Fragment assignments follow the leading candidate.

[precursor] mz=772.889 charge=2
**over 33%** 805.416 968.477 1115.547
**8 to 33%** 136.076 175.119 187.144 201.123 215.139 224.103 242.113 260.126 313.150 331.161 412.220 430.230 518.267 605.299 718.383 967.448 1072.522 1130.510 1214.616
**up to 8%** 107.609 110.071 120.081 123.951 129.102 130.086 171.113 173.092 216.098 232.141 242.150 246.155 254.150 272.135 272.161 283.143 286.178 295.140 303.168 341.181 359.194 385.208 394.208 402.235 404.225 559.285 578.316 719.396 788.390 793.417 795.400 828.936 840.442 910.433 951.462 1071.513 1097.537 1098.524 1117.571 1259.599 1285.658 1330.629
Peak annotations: immonium F = 120.081 | immonium Y = 136.076 | internal AV = 171.113 | internal TA = 173.092 | y1 = 175.119 | internal SI = 201.123 | internal NT = 216.098 | b3-H2O = 242.113 | internal TAV-H2O = 254.150 | b3 = 260.126 | internal TAV = 272.161 | a4 = 303.168 | b4-H2O = 313.150 | b4 = 331.161 | internal STAV = 359.194 | y7-H2O++ = 394.208 | a5 = 402.235 | y3 = 404.225 | b5-H2O = 412.220 | b5 = 430.230 | y4 = 518.267 | b6-H2O = 559.285 | y5 = 605.299 | y6 = 718.383 | y7-NH3 = 788.390 | y7 = 805.416 | y8 = 968.477 | y9-H2O = 1097.537 | y9-NH3 = 1098.524 | y9 = 1115.547 | y10 = 1214.616 | y11 = 1285.658
Candidate: ASTAVFYSISNTQR (confident)
PTMs: none; Formula: C67H105N19O23; Theoretical neutral mass: 1543.7631 Da; Backbone bonds with an ion: 10 of 13; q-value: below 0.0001

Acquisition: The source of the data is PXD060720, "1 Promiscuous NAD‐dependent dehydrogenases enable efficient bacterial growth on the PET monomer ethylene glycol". Sample origin: Paracoccus denitrificans SD1. Cell pellets lysed in detergent with heat and sonication, reduced (TCEP), alkylated (iodoacetamide), SP3 cleanup and tryptic digest, C18 desalting; nanoLC C18 reversed-phase, Orbitrap, data-independent acquisition. Recorded for this sample: material: cells. Enzyme used for proteolysis: trypsin. Mass spectrometer: Orbitrap Exploris 480. Fragmentation method: HCD.